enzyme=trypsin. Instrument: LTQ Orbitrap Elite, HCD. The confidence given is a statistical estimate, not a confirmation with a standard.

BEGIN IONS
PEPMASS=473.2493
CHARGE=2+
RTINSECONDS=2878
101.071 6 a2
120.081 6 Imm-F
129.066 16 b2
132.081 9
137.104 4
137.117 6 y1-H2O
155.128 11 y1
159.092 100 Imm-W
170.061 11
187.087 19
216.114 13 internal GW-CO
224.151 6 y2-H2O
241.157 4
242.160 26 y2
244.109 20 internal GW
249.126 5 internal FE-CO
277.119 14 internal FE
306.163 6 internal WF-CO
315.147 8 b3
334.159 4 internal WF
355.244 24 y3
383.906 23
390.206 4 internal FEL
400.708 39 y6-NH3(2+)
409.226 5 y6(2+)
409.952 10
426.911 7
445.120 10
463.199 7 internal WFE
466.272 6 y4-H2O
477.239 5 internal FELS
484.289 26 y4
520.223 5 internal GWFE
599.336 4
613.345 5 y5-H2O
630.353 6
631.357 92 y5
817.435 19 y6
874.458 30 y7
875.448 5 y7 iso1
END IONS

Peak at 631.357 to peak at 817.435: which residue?
The interval measures 186.078 and matches tryptophan (W), residue mass 186.079.

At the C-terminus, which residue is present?
Lysine, written K.

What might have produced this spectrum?
AGWFELSK(+8.01)
Match probability: 99%

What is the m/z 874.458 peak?
That peak, m/z 874.458, is y7: the last 7 residues (GWFELSK), charge 1+.

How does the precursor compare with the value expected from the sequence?
The mass error is -0.7 ppm, as the calculated m/z is 473.2496.

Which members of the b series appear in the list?
b2 and b3.

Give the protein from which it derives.
UPF0339 protein YegP (yegP, Q8X7I0), residues 2 to 9.